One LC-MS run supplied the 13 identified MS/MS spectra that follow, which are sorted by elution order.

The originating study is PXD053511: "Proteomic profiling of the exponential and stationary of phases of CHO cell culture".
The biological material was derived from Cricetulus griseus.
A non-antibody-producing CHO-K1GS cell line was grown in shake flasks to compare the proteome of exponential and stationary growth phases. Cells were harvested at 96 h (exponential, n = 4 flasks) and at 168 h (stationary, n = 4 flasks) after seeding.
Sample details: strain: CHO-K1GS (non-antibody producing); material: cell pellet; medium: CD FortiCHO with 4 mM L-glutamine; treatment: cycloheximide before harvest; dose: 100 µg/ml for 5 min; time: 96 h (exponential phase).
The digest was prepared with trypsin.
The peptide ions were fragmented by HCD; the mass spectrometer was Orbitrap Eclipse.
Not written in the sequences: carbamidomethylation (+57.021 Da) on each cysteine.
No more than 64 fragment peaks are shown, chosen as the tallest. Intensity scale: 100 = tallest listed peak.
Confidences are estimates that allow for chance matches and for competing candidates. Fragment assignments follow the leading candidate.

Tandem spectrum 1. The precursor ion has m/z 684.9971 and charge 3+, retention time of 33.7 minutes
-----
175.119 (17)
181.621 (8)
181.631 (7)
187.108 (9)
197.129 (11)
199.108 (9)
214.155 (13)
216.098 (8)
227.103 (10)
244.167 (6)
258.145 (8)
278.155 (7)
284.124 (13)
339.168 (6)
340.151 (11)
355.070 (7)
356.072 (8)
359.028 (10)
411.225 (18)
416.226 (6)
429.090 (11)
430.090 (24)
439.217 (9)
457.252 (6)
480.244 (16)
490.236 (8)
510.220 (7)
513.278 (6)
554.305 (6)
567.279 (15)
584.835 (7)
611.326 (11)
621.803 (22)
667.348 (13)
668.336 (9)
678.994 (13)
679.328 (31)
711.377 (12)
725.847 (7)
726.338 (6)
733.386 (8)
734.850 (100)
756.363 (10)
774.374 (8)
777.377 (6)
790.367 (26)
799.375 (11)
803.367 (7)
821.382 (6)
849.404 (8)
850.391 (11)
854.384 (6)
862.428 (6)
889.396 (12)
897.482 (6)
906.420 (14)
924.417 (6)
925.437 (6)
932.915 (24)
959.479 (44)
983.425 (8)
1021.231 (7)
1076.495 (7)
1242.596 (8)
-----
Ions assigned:
733.386 y6
862.428 y7 +E
959.479 y8 +P
480.244 y8 2+
1242.596 y11 +GPE
621.803 y11 2+
734.850 y13 2+ +PE
799.375 y14 2+ +E
906.420 y16 2+ +DV
258.145 y2-NH3
725.847 y13-H2O 2+
726.338 y13-NH3 2+
790.367 y14-H2O 2+
339.168 b3-H2O
340.151 b3-NH3
439.217 b4-NH3
567.279 b5-H2O
850.391 b8-H2O
1076.495 b10-H2O
214.155 a2
678.994 p-H2O 3+
679.328 p-NH3 3+
199.108 EP-CO internal
227.103 EP internal
284.124 PEG internal
510.220 PEGPE internal
First choice: QLDVEPEGPEPESENKQK
Confidence: 0.90
Modifications: none | From protein: Lon protease homolog, mitochondrial (Lonp1, A0A9J7G0I4) | Position in protein: 217-234 | Protein's organism: Cricetulus griseus | Precursor neutral mass: 2051.969 Da

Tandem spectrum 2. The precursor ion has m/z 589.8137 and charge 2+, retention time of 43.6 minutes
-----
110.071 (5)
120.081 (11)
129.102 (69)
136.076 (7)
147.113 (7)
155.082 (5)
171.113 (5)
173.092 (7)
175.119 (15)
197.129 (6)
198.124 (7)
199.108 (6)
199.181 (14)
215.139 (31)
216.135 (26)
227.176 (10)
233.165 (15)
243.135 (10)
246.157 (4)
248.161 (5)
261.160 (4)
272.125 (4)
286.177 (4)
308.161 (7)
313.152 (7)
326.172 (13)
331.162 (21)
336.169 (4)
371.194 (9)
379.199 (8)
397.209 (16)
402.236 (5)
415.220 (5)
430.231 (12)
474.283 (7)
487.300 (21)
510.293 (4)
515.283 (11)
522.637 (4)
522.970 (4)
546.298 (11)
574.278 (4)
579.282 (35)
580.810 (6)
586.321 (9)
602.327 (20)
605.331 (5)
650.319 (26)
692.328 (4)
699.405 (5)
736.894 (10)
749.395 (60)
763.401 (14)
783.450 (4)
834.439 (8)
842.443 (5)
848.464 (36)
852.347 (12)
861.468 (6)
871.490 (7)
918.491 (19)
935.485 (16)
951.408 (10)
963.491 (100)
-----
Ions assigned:
175.119 y1 +R
246.157 y2 +A
487.300 y4 +QL
602.327 y5 +D
749.395 y6 +F
848.464 y7 +V
963.491 y8 +D
546.298 y9 2+ +K
216.135 b2 +SK
331.162 b3 +D
430.231 b4 +V
692.328 b6 +FD
198.124 b2-H2O
199.108 b2-NH3
313.152 b3-H2O
402.236 a4
580.810 p-H2O 2+
120.081 immonium F
First choice: SKDVFDQLAR
Confidence: 0.99
Modifications: none | Precursor neutral mass: 1177.613 Da

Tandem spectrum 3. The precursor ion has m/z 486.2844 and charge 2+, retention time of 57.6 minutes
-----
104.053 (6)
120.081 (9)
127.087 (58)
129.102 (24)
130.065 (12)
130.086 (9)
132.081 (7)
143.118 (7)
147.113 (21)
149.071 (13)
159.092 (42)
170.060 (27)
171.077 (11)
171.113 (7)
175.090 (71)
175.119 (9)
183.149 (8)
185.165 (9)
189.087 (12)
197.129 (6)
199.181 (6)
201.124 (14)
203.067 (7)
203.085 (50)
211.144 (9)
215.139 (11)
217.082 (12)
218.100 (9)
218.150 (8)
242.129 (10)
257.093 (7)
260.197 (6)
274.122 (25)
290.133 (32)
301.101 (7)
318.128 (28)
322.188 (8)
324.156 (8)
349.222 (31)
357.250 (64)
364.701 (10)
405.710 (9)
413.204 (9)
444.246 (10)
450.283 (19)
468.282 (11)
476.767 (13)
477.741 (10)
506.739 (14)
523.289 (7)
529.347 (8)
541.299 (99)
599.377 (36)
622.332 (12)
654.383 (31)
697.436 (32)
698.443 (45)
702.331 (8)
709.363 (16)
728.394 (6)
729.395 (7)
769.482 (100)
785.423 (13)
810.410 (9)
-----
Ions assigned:
147.113 y1 +K
260.197 y2 +L
357.250 y3 +P
599.377 y5 +LE
698.443 y6 +V
769.482 y7 +A
203.085 b2 +AM
274.122 b3 +A
129.102 y1-H2O
130.086 y1-NH3
468.282 y4-H2O
175.090 a2
104.053 immonium M
First choice: AMAVLEPLK
Confidence: 0.99
Modifications: none | Precursor neutral mass: 970.554 Da
Further peaks fit a co-eluting peptide: TDLEKDIISDTSGDFRK, charge 4, m/z 485.75; its peaks: b2 217.082, y3 450.283, y5 622.332, b6 702.331, y6 709.363, y7 810.410

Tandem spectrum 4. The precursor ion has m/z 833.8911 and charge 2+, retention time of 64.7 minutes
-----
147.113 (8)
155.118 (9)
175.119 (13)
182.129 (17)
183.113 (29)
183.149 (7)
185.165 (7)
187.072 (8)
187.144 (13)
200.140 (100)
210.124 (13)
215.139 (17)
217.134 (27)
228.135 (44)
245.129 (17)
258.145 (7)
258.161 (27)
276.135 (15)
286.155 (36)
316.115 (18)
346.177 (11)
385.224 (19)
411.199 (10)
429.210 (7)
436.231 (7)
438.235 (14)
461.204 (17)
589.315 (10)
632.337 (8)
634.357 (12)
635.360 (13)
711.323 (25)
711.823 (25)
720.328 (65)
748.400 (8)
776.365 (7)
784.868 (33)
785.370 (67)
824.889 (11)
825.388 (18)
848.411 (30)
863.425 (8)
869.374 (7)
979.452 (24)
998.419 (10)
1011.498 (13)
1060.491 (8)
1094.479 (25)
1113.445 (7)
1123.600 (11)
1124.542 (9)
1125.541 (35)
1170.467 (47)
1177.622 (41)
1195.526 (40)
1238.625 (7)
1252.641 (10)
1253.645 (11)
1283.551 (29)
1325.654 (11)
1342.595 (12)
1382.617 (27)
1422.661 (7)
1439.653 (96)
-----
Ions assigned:
175.119 y1 +R
632.337 y5
848.411 y7 +SE
979.452 y8 +M
1094.479 y9 +D
1195.526 y10 +T
1342.595 y11 +F
1439.653 y12 +P
720.328 y12 2+
228.135 b2 +QV
711.323 y12-H2O 2+
210.124 b2-H2O
200.140 a2
824.889 p-H2O 2+
187.144 IT-CO internal
215.139 IT internal
217.134 PF-CO internal
245.129 PF internal
346.177 PFT internal
461.204 PFTD internal
711.823 y12-H2O 2+ isotope
825.388 p-H2O 2+ isotope
First choice: QVPFTDMSEENITR
Confidence: 0.99
Modifications: none | Precursor neutral mass: 1665.768 Da
Further peaks fit a co-eluting peptide: NINSINFDNPVYQK, charge 2, m/z 833.42; its peaks: y1 147.113, b4 429.210, y3 438.235, y5 634.357, y6 748.400, y7 863.425, y9 1124.542

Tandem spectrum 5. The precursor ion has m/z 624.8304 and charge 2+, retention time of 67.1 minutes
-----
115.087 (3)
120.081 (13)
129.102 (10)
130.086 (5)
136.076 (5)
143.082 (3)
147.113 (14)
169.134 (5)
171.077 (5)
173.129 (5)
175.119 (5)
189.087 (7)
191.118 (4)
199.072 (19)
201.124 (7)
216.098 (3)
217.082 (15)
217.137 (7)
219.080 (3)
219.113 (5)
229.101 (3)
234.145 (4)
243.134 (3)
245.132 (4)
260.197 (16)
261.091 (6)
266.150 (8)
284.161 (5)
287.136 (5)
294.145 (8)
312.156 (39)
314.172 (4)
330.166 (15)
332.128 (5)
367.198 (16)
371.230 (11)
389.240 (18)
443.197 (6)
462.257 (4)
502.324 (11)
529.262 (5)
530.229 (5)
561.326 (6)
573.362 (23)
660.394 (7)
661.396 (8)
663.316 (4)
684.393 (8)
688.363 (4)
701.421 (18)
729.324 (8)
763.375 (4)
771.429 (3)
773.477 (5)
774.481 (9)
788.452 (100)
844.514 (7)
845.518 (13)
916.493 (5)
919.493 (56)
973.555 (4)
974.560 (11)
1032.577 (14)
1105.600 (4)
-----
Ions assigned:
147.113 y1 +K
260.197 y2 +L
389.240 y3 +E
502.324 y4 +I
573.362 y5 +A
701.421 y6 +Q
788.452 y7 +S
919.493 y8 +M
1032.577 y9 +L
217.082 b2 +ES
330.166 b3 +L
129.102 y1-H2O
130.086 y1-NH3
371.230 y3-H2O
684.393 y6-NH3
771.429 y7-NH3
199.072 b2-H2O
312.156 b3-H2O
443.197 b4-H2O
530.229 b5-H2O
729.324 b7-H2O
189.087 a2
173.129 SL-CO internal
201.124 SL internal
216.098 SQ internal
217.137 LM-CO internal
219.080 MS internal
243.134 IE internal
245.132 LM internal
287.136 SQA internal
314.172 AIE internal
First choice: ESLMSQAIELK
Confidence: 0.99
Modifications: none | From protein: Phospholipase A-2-activating protein (Plaa, G3HH63) | Position in protein: 681-691 | Protein's organism: Cricetulus griseus | Precursor neutral mass: 1247.646 Da

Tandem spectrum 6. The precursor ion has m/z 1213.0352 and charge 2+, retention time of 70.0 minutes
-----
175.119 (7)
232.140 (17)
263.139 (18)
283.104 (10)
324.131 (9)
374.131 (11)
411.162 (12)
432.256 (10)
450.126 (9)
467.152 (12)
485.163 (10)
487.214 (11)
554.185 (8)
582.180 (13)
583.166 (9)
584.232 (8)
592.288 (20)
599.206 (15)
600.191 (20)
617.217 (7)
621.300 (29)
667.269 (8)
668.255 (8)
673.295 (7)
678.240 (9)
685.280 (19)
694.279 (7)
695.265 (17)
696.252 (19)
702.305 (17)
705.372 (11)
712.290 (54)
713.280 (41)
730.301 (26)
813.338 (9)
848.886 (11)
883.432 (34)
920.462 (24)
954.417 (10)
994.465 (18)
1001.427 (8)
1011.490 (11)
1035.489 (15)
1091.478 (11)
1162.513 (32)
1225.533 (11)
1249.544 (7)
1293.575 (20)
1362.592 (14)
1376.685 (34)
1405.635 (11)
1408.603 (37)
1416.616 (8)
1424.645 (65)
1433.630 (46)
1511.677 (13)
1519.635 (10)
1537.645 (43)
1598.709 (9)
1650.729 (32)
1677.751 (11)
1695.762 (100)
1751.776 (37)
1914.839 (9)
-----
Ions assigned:
263.139 y2 +PF
673.295 y6
883.432 y8 +PL
1011.490 y9 +Q
1424.645 y14
1511.677 y15 +S
1598.709 y16 +S
1695.762 y17 +P
617.217 b6
730.301 b7 +L
1001.427 b10 +PSS
994.465 y9-NH3
1677.751 y17-H2O
283.104 b3-H2O
485.163 b5-H2O
599.206 b6-H2O
600.191 b6-NH3
712.290 b7-H2O
713.280 b7-NH3
702.305 a7
324.131 DHA internal
374.131 NGSD internal
411.162 SDHA internal
621.300 PLSDHA internal
First choice: ENGSDNLPSSPGSGDQPLSDHAPF
Confidence: 0.90
Modifications: none | From protein: Tumor protein D52-like 2 (Tpd52l2, A0A8C2MLR7) | Position in protein: 206-229 | Protein's organism: Cricetulus griseus | Precursor neutral mass: 2424.056 Da

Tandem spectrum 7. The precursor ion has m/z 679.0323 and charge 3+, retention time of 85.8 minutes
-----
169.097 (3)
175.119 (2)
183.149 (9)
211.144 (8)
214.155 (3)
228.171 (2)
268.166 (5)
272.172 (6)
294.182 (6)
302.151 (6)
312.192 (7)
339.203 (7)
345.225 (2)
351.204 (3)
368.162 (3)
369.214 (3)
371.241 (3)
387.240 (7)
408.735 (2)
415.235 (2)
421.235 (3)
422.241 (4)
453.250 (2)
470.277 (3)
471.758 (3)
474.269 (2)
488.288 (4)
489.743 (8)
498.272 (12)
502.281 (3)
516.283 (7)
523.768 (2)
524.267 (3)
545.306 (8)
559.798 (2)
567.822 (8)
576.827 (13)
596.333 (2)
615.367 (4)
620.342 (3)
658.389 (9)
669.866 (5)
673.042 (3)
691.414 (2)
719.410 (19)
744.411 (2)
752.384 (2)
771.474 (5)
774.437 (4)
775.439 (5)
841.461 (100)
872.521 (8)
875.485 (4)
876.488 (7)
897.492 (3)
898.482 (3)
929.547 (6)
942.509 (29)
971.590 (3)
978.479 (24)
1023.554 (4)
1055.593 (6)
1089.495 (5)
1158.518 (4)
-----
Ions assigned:
524.267 y4
752.384 y6 +DL
978.479 y8 +PE
489.743 y8 2+
620.342 b7
719.410 b8 +V
929.547 b10 +PL
474.269 b5-H2O
545.306 b6-H2O
691.414 a8
First choice: TPVPPAGVPLQPEDLEFTK
Confidence: 0.90
Modifications: none | From protein: Cytochrome b-c1 complex subunit 2, mitochondrial (LOC100750822, G3IGA2) | Position in protein: 24-42 | Protein's organism: Cricetulus griseus | Precursor neutral mass: 2034.075 Da

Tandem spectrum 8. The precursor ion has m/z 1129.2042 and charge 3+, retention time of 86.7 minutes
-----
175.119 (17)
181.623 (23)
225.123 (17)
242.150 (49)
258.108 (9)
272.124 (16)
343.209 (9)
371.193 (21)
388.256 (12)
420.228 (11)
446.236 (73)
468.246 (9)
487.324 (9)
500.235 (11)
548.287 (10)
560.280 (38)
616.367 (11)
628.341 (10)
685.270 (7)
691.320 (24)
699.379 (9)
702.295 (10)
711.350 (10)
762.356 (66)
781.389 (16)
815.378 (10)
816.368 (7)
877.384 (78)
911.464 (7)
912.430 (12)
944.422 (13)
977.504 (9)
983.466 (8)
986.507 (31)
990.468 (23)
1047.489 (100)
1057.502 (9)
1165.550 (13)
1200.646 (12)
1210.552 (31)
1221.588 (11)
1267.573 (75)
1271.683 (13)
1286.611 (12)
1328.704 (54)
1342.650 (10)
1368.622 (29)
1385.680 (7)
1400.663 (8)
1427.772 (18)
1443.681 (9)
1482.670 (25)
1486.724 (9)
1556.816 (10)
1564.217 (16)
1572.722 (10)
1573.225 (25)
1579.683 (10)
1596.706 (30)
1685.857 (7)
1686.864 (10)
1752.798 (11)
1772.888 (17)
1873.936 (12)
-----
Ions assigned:
175.119 y1 +R
446.236 y4 +PSS
560.280 y5 +N
691.320 y6 +M
762.356 y7 +A
877.384 y8 +D
990.468 y9 +I
1047.489 y10 +G
1210.552 y11 +Y
1267.573 y12 +G
1368.622 y13 +T
1482.670 y14 +N
1596.706 y15 +N
1752.798 y17 +GV
1221.588 y23 2+
1342.650 y25 2+ +LE
1443.681 y27 2+ +SD
1572.722 y29 2+ +EE
242.150 b2 +LQ
371.193 b3 +E
500.235 b4 +E
702.295 b6 +SD
815.378 b7 +L
944.422 b8 +E
1057.502 b9 +L
1385.680 b12 +AKE
1486.724 b13 +T
1579.683 y15-NH3
1564.217 y29-NH3 2+
225.123 b2-NH3
685.270 b6-NH3
258.108 QE internal
1573.225 y29 2+ isotope
First choice: LQEESDLELAKETFGVNNTGYGIDAMNPSSR
Confidence: 0.99
Modifications: none | From protein: Eukaryotic translation initiation factor 3 subunit J (Eif3j, A0A8C2LMG5) | Position in protein: 126-156 | Protein's organism: Cricetulus griseus | Precursor neutral mass: 3384.591 Da
Further peaks fit a co-eluting peptide: EAALTSEEVGADLEQVEVLQK, charge 2, m/z 1129.58; its peaks: b3 272.124, y3 388.256, y4 487.324, y5 616.367, y10 1200.646, y11 1271.683, b13 1286.611, y12 1328.704, y13 1427.772, y14 1556.816, y15 1685.857, y16 1772.888, y17 1873.936

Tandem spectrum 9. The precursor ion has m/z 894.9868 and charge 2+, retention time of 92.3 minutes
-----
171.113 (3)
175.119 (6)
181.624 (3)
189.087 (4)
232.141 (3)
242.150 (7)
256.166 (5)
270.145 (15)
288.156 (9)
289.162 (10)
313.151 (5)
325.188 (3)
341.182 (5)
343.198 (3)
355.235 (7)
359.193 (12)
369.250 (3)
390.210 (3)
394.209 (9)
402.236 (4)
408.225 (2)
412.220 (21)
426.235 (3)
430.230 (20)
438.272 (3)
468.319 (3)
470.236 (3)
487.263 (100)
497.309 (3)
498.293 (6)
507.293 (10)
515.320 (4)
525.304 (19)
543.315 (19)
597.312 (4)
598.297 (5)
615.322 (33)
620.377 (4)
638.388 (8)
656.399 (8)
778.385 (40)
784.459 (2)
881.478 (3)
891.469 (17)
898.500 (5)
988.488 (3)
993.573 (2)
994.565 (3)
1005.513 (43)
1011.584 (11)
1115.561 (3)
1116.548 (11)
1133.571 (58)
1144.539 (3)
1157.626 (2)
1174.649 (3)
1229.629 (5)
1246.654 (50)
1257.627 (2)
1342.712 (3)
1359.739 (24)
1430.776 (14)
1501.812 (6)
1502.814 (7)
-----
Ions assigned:
175.119 y1 +R
232.141 y2 +G
289.162 y3 +G
390.210 y4 +T
487.263 y5 +P
615.322 y6 +Q
778.385 y7 +Y
891.469 y8 +L
1005.513 y9 +N
1133.571 y10 +Q
1246.654 y11 +L
1359.739 y12 +L
1430.776 y13 +A
1501.812 y14 +A
189.087 b2 +ST
288.156 b3 +V
359.193 b4 +A
430.230 b5 +A
543.315 b6 +L
656.399 b7 +L
784.459 b8 +Q
898.500 b9 +N
1011.584 b10 +L
1174.649 b11 +Y
470.236 y5-NH3
597.312 y6-H2O
598.297 y6-NH3
988.488 y9-NH3
1115.561 y10-H2O
1116.548 y10-NH3
1229.629 y11-NH3
1342.712 y12-NH3
270.145 b3-H2O
341.182 b4-H2O
412.220 b5-H2O
525.304 b6-H2O
638.388 b7-H2O
881.478 b9-NH3
993.573 b10-H2O
994.565 b10-NH3
1157.626 b11-NH3
402.236 a5
515.320 a6
171.113 VA internal
242.150 LQ internal
256.166 AAL internal
313.151 PTGG internal
343.198 TVAA internal
355.235 LLQ internal
369.250 AALL internal
1502.814 y14 isotope
First choice: STVAALLQNLYQPTGGR
Confidence: 0.99
Modifications: none | Precursor neutral mass: 1787.959 Da

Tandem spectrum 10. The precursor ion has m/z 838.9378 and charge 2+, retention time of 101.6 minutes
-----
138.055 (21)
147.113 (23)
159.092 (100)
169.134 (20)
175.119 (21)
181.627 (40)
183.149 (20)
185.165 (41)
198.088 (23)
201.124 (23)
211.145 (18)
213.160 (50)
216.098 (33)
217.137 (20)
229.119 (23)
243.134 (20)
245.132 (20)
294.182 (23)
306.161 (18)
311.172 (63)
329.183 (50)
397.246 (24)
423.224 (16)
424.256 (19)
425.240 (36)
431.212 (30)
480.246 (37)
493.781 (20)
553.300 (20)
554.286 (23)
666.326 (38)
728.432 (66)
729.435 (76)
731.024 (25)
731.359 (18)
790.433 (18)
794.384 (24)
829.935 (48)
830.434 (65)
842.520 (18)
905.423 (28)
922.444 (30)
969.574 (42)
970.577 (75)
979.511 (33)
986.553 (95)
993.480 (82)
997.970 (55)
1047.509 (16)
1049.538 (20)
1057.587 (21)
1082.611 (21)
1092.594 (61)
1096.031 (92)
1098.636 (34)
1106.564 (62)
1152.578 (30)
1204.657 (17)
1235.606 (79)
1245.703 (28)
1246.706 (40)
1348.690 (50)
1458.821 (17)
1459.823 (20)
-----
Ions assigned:
147.113 y1 +K
294.182 y2 +F
423.224 y3 +E
480.246 y4 +G
666.326 y5 +W
794.384 y6 +Q
922.444 y7 +Q
993.480 y8 +A
1106.564 y9 +L
1235.606 y10 +E
1348.690 y11 +I
216.098 b2 +QS
329.183 b3 +I
905.423 y7-NH3
198.088 b2-H2O
311.172 b3-H2O
424.256 b4-H2O
425.240 b4-NH3
553.300 b5-H2O
554.286 b5-NH3
829.935 p-H2O 2+
201.124 SI internal
243.134 IE internal
159.092 immonium W
830.434 p-H2O 2+ isotope
First choice: QSIIELAQQWGEFK
Confidence: 0.99
Modifications: none | Precursor neutral mass: 1675.861 Da
Further peaks fit a co-eluting peptide: VETGVLKPGMVVTFAPVNVTTEVK, charge 3, m/z 839.13; its peaks: b2 229.119, y7 790.433, y9 986.553, y10 1057.587, y11 1204.657

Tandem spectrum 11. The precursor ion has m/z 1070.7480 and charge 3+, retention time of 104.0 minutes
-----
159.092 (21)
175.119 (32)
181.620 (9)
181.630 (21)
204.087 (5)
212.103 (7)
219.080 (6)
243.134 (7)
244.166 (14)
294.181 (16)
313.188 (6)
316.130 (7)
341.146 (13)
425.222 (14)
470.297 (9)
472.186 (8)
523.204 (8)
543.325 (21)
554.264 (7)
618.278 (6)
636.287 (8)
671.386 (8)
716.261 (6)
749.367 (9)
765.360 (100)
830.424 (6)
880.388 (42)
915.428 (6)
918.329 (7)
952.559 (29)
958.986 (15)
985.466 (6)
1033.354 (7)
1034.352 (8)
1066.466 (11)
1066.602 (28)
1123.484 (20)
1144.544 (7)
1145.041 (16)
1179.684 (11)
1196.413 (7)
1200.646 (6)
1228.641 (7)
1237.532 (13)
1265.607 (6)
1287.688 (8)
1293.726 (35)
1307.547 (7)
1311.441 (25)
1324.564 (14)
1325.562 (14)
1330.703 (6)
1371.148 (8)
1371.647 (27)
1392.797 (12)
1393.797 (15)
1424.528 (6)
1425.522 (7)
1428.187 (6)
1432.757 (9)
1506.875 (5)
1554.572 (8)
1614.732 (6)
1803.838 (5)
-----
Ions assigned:
294.181 y2 +FK
425.222 y3 +M
554.264 y4 +E
765.360 y6 +PN
880.388 y7 +D
1066.466 y8 +W
1123.484 y9 +G
1237.532 y10 +N
1324.564 y11 +S
316.130 b2 +WE
716.261 b7
918.329 b9 +SD
1033.354 b10 +D
1196.413 b11 +Y
1311.441 b12 +D
1424.528 b13 +L
1307.547 y11-NH3
341.146 PNE internal
472.186 PNEM internal
159.092 immonium W
1034.352 b10 isotope
1325.562 y11 isotope
1425.522 b13 isotope
First choice: WEGGDGNSDDYDLESDMSNGWDPNEMFK
Confidence: 0.99
Modifications: none | Precursor neutral mass: 3209.222 Da
Further peaks fit a co-eluting peptide: TYEELLVNLNPIAQPLASR, charge 2, m/z 1071.09; its peaks: y1 175.119, b4 523.204, y5 543.325, b5 636.287, y6 671.386, b6 749.367, y9 952.559, y10 1066.602, y11 1179.684, y12 1293.726, y13 1392.797

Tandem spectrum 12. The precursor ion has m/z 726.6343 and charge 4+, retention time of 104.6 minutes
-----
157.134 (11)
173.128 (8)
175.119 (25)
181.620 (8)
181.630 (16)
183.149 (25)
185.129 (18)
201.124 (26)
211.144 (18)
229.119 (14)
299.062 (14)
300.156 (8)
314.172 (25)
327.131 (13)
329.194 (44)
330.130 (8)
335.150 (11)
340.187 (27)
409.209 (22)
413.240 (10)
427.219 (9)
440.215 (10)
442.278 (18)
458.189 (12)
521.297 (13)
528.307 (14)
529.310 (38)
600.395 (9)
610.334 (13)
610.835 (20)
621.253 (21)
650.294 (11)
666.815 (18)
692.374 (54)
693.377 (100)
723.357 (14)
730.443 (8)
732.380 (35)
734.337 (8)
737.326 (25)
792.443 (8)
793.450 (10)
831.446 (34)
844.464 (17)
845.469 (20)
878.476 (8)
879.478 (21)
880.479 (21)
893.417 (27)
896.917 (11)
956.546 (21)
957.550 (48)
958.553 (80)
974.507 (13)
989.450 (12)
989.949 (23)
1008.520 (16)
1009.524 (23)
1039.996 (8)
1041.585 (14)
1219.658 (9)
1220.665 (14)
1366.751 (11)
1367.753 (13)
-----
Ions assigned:
175.119 y1 +R
732.380 y6
831.446 y7 +V
1041.585 y9 +PL
521.297 y9 2+
974.507 y17 2+
185.129 b2 +LA
314.172 b3 +E
413.240 b4 +V
157.134 a2
First choice: LAEVLEAVMPHLDQTTNPLVSSVFHR
Confidence: 0.90
Modifications: none | From protein: Ubiquitin conjugation factor E4 (Ube4a, G3I5R8) | Position in protein: 680-705 | Protein's organism: Cricetulus griseus | Precursor neutral mass: 2902.508 Da
Further peaks fit a co-eluting peptide: DLEKPFLLPIESVYSIPGR, charge 3, m/z 725.07; its peaks: b2 229.119, y3 329.194, y4 442.278, y5 529.310, y6 692.374, y8 878.476, b8 956.546

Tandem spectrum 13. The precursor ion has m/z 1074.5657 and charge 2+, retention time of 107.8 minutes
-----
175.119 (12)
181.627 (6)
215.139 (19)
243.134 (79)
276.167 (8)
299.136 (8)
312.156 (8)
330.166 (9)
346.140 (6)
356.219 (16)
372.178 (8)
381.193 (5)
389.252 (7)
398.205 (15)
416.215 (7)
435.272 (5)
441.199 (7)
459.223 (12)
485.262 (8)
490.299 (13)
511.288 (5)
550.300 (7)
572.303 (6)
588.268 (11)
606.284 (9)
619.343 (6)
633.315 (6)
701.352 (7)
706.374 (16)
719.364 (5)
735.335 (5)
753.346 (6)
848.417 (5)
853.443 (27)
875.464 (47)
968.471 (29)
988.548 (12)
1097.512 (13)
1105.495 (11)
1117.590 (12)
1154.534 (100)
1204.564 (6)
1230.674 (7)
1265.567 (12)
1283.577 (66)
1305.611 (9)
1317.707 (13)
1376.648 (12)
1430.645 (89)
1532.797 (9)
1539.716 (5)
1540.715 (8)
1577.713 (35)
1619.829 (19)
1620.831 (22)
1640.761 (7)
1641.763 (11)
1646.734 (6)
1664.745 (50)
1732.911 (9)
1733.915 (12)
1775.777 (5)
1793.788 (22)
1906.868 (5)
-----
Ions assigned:
175.119 y1 +R
435.272 y3 +IF
550.300 y4 +D
875.464 y7 +PLD
988.548 y8 +I
1117.590 y9 +E
1230.674 y10 +I
1317.707 y11 +S
1532.797 y13 +SQ
1619.829 y14 +S
1732.911 y15 +I
416.215 b5
299.136 b4-H2O
398.205 b5-H2O
511.288 b6-H2O
1620.831 y14 isotope
1733.915 y15 isotope
First choice: GSATVISSQSIEIPLDDIFR
Confidence: 0.99
Modifications: none | Precursor neutral mass: 2147.117 Da
Further peaks fit a co-eluting peptide: IEIESFFEGEDFSETLTR, charge 2, m/z 1075.01; its peaks: b2 243.134, y2 276.167, b3 356.219, y3 389.252, b4 485.262, y4 490.299, y5 619.343, y6 706.374, b6 719.364, y7 853.443, y8 968.471, y9 1097.512, y10 1154.534, y11 1283.577, y12 1430.645, y13 1577.713, y14 1664.745, y15 1793.788, y16 1906.868